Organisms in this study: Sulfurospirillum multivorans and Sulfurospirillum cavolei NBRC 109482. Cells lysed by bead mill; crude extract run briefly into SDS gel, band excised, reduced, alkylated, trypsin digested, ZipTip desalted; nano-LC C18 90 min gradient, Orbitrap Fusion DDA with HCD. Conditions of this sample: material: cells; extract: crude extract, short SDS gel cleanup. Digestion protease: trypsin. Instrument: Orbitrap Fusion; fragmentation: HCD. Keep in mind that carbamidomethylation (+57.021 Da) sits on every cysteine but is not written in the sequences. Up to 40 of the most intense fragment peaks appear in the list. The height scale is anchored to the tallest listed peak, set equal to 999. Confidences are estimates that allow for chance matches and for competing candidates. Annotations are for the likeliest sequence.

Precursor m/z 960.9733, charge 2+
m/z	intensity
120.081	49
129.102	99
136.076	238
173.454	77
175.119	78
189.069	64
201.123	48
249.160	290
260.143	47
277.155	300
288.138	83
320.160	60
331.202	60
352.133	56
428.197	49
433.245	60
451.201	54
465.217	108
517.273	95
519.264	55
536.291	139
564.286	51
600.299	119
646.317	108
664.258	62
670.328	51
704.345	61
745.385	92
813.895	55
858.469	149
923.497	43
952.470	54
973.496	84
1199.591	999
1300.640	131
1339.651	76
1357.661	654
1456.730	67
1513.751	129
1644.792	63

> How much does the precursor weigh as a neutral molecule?
Computed: 1919.932 Da. Method: (m/z − 1.00728) × 2.

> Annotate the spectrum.
* 1199.591 = y10
* 1357.661 = y12
* 277.155 = b2
* 249.160 = a2
* 136.076 = immonium Y
* 858.469 = y7
* 536.291 = a5
* 1300.640 = y11
* 1513.751 = y14
* 600.299 = y10++
* 465.217 = b4
* 646.317 = y5
* 517.273 = y4
* 745.385 = y6
* 973.496 = y8
* 288.138 = internal MGV
* 175.119 = y1
* 1339.651 = y12-H2O
* 1456.730 = y13
* 189.069 = internal MG
* 1644.792 = y15
* 704.345 = b7-H2O
* 813.895 = y15-H2O++
* 670.328 = y12-H2O++
* 564.286 = b5

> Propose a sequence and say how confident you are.
YLMGVGTPEDLVENVER
Reliability: 99%

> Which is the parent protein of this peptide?
Queuine tRNA-ribosyltransferase (tgt, A0AA86DZW0, Sulfurospirillum multivorans), residues 248 to 264.